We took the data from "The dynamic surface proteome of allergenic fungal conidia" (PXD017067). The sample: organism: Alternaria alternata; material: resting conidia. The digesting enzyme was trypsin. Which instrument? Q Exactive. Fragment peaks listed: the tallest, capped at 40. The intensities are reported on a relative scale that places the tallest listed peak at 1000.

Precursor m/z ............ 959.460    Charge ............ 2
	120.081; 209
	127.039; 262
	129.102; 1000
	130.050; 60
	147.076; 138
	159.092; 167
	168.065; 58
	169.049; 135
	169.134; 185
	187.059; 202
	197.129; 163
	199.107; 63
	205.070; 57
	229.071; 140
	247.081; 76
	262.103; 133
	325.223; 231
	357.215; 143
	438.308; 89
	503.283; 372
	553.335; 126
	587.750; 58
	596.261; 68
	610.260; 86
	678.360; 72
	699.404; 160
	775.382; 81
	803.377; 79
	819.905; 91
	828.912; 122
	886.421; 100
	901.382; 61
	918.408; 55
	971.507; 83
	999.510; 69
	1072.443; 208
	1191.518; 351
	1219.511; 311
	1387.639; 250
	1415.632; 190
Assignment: WDDQREAGNFPVKLDQ
Confidence: very likely
Modifications: none
Cleavages seen: 6 of 15
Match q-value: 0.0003
Measured neutral mass: 1916.905 Da
Order taken from the database: W1-A7, G8-N9, P11-V12, K13-L14
Annotated peaks:
120.081  imm(F)
130.050  y1-NH3
147.076  y1
159.092  imm(W)
262.103  y2
325.223  PVK internal
357.215  KLD internal
438.308  PVKL internal
503.283  y4
553.335  PVKLD internal
610.260  b10²⁺
678.360  y12-H2O²⁺
699.404  y6
819.905  b14-H2O²⁺
828.912  b14²⁺
886.421  b15²⁺
901.382  b7
1072.443  b9
1191.518  a10
1219.511  b10
1387.639  a12
1415.632  b12